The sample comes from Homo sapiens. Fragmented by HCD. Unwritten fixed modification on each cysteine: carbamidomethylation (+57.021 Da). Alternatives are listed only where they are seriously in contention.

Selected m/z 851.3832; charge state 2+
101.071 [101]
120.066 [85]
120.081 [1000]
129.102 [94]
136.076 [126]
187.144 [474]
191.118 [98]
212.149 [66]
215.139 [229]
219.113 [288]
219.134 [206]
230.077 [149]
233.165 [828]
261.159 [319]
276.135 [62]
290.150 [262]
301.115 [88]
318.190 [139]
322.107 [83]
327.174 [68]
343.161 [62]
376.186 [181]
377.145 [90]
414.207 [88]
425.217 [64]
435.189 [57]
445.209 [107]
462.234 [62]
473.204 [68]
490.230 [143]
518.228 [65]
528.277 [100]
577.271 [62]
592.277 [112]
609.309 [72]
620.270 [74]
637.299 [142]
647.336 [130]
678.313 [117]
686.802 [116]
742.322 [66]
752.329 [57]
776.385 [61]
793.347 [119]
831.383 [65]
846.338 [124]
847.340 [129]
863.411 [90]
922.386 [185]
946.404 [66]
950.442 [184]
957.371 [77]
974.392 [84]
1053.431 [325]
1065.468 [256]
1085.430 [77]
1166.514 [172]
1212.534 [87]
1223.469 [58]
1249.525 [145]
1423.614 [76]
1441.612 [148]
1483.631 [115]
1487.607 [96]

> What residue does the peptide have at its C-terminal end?
Threonine, T.

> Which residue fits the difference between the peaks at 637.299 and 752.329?
For a gap of 115.030, the match is aspartate (D), with residue mass 115.027.

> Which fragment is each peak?
101.071	imm Q
120.066	y1
120.081	imm F
219.134	y2
230.077	int(DN)
233.165	a2
261.159	b2
301.115	int(DGQ)
343.161	int(LDN)
376.186	b3
377.145	int(DNF)
462.234	a4
473.204	b4-NH3
490.230	b4
620.270	b5-NH3
637.299	b5
647.336	y6
742.322	b13 2+
752.329	b6
776.385	y7
863.411	y8
950.442	y9
1065.468	y10
1212.534	y11
1441.612	y13
1483.631	b13

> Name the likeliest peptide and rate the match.
FLDNFDSSEKDGQVT
Match confidence: very high

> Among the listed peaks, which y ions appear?
y1, y2, y6, y7, y8, y9, y10, y11 and y13.

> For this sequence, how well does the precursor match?
Calculated m/z 851.3838 implies an error of -0.7 ppm.

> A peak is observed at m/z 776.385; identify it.
The signal at m/z 776.385 is annotated y7: the last 7 residues (EKDGQVT), charge 1+.